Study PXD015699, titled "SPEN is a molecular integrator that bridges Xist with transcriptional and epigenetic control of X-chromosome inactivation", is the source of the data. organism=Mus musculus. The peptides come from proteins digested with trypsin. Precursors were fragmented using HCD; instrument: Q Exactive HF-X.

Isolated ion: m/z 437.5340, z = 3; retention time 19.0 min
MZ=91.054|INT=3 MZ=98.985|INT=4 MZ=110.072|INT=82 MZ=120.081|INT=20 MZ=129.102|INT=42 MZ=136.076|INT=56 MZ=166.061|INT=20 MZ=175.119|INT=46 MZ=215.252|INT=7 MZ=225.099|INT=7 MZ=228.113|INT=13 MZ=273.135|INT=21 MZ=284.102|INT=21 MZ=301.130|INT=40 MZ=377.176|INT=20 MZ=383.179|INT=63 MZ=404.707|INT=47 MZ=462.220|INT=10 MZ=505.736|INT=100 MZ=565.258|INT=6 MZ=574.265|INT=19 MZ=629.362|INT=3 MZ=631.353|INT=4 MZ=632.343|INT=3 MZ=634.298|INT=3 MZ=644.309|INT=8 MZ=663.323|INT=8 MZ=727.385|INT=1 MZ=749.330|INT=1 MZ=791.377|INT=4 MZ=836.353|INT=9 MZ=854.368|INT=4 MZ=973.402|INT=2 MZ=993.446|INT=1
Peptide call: YHSDFSRQDR (0.99)
PTMs: none; Elemental formula: C55H79N19O19; Explained intensity: 76%; Bond coverage: 5 of 9; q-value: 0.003; From protein: Scaffold attachment factor B1 (Safb, D3YXK2); Species: Mus musculus
Peak identities:
MZ=91.054|INT=3(?) MZ=98.985|INT=4(?) MZ=110.072|INT=82(imm. H) MZ=120.081|INT=20(imm. F) MZ=129.102|INT=42(?) MZ=136.076|INT=56(imm. Y) MZ=166.061|INT=20(?) MZ=175.119|INT=46(y1) MZ=215.252|INT=7(?) MZ=225.099|INT=7(int. HS) MZ=228.113|INT=13(?) MZ=273.135|INT=21(a2) MZ=284.102|INT=21(?) MZ=301.130|INT=40(b2) MZ=377.176|INT=20(?) MZ=383.179|INT=63(y9^3+) MZ=404.707|INT=47(y6^2+) MZ=462.220|INT=10(y7^2+) MZ=505.736|INT=100(y8^2+) MZ=565.258|INT=6(y9-H2O^2+) MZ=574.265|INT=19(y9^2+) MZ=629.362|INT=3(?) MZ=631.353|INT=4(?) MZ=632.343|INT=3(?) MZ=634.298|INT=3(?) MZ=644.309|INT=8(y5-NH3) MZ=663.323|INT=8(?) MZ=727.385|INT=1(?) MZ=749.330|INT=1(?) MZ=791.377|INT=4(y6-NH3) MZ=836.353|INT=9(?) MZ=854.368|INT=4(?) MZ=973.402|INT=2(?) MZ=993.446|INT=1(y8-NH3)